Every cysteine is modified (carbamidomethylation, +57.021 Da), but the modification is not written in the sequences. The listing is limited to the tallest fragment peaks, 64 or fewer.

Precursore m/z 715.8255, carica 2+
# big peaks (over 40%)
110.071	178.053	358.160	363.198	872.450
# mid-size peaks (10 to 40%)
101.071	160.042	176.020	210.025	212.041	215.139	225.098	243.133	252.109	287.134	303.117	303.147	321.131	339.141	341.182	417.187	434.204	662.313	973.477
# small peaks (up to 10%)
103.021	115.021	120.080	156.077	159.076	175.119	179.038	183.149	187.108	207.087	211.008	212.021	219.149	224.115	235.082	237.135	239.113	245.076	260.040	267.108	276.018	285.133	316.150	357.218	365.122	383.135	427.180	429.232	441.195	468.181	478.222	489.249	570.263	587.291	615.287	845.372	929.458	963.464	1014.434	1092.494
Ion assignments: imm(Q) 101.071; imm(H) 110.071; imm(F) 120.080; y2-H2O 285.133; y2 303.147; b3-H2O 321.131; b3 339.141; y3 417.187; int(TQFG) 434.204; b4 468.181; y5-NH3 570.263; y5 587.291; y10^2 615.287; y8 963.464
Call: NSHETQFGINHF
Confidence: good, 90%
Mass error: -0.7 ppm
Bond coverage: 6 of 11
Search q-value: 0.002
Protein: Unconventional myosin-VIIa (Myo7a, P97479)
Location: 543-554
Neutral mass: 1429.636 Da

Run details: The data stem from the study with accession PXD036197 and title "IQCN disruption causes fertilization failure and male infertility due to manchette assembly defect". Material from Mus musculus was analysed. The study examines how loss of the IQ-motif protein IQCN causes sperm head defects and fertilization failure. Calmodulin was immunoprecipitated from testes of wild-type and Iqcn knockout mice (two per group) and co-precipitated proteins were quantified label-free by LC-MS to find calmodulin-binding proteins altered by IQCN loss. For digestion, trypsin was used. Mass spectrometer used: Q Exactive HF. These are deconvoluted peaks, so an ion of higher charge, the precursor included, can appear at its 1+ m/z.